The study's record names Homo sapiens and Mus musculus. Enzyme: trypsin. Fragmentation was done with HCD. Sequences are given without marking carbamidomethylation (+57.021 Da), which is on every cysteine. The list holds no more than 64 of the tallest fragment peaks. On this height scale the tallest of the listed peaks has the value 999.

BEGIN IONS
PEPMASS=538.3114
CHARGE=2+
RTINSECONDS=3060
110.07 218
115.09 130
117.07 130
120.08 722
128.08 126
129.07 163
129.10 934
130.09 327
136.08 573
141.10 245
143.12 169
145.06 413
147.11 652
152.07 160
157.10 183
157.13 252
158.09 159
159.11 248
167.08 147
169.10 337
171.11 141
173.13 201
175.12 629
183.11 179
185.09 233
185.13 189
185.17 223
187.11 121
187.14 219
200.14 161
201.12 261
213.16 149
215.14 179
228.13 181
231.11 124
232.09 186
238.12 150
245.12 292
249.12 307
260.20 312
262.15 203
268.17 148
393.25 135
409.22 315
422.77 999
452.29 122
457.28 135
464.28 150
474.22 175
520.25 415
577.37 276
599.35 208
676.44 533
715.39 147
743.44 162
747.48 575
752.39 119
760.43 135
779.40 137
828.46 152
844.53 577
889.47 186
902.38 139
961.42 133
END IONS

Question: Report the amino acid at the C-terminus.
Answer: Lysine (K)

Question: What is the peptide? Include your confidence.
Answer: SGSPAVLAFVK 0.99

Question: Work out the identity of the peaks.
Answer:
mz,ion
117.07,a2
120.08,F immonium
129.10,y1-H2O
130.09,y1-NH3
145.06,b2
147.11,y1
232.09,b3
268.17,int PAV
393.25,y3
422.77,y8++
452.29,int PAVLA
457.28,y9-H2O++
464.28,y4
577.37,y5
599.35,int PAVLAF
676.44,y6
747.48,y7
844.53,y8

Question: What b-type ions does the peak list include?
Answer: b2 and b3.

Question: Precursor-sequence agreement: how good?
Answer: theoretical_mz=538.3109; error=+0.8 ppm.

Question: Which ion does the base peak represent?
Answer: m/z 422.77 corresponds to y8++, i.e. the last 8 residues (PAVLAFVK), charge 2+.